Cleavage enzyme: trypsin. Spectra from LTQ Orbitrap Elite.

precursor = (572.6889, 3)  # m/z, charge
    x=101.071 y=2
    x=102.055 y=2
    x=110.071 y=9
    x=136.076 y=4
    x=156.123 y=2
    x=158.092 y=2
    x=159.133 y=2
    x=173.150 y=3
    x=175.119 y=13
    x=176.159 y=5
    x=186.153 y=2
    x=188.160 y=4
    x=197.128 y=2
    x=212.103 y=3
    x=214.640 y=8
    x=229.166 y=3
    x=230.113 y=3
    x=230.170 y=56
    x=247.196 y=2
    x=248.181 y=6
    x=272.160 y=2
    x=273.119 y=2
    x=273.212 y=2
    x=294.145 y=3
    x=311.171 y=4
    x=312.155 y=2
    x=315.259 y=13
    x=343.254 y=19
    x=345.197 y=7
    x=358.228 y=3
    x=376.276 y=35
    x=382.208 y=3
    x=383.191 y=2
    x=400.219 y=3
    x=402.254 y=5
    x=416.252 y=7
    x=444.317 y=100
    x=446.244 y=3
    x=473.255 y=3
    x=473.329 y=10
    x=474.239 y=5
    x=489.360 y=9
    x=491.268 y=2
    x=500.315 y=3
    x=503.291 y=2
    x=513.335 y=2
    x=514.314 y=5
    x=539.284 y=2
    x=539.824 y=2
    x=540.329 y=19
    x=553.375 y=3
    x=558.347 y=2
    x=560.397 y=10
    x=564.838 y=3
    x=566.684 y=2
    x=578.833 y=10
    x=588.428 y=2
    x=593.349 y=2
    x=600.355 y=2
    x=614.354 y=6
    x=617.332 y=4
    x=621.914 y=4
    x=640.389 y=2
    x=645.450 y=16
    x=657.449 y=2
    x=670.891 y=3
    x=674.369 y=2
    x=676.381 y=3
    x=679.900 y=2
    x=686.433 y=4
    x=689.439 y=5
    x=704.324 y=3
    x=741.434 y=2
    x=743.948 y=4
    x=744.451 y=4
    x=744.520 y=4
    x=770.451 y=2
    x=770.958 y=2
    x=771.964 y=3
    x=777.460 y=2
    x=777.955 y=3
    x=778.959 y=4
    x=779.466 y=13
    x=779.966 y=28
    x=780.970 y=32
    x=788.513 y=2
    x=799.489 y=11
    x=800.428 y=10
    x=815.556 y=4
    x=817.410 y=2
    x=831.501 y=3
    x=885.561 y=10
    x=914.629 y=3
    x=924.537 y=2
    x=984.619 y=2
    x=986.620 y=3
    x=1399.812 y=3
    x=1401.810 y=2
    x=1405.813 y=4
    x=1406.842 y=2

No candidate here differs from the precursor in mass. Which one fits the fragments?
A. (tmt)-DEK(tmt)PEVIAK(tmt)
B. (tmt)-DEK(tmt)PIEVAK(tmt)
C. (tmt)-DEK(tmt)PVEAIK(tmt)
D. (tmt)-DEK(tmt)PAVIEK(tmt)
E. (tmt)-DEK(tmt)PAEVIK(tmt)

Candidate C.

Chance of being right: 0.99
Labelled peaks: 102.06 -> imm E, 230.17 -> tag ion, 345.20 -> b1, 376.28 -> y1, 416.25 -> b3++, 446.24 -> a2, 474.24 -> b2, 489.36 -> y2, 514.31 -> b5++, 560.40 -> y3, 566.68 -> precursor-H2O+++, 578.83 -> b6++, 614.35 -> b7++, 621.91 -> y7++, 670.89 -> b8++, 686.43 -> y8++, 689.44 -> y4, 788.51 -> y5, 831.50 -> b3, 885.56 -> y6